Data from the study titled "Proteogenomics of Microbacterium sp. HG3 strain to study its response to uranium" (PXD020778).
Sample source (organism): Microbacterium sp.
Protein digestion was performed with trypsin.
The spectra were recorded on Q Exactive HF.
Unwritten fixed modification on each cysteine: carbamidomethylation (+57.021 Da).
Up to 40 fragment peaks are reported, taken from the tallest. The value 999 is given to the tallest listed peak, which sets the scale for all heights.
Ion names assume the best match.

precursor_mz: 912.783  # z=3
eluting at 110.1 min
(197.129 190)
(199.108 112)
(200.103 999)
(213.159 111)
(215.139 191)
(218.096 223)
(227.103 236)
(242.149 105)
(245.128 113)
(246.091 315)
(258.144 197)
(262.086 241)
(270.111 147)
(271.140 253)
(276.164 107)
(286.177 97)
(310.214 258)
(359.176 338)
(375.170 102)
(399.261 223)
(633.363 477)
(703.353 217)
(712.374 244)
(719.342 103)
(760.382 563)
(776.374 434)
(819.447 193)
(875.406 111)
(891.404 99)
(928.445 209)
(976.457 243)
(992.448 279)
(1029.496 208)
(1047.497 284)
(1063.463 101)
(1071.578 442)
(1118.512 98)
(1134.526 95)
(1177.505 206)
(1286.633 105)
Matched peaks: b2 at 200.10, y2-H2O at 258.14, b3 at 271.14, y5 at 633.36, y6 at 819.45, b11 at 1029.50, b24-H2O²⁺ at 1286.63
Likeliest peptide: AQASEAGVTVDFAGFHTDIWPFLEK
Match probability: 0.60
Alternatives: anything else, probability 0.40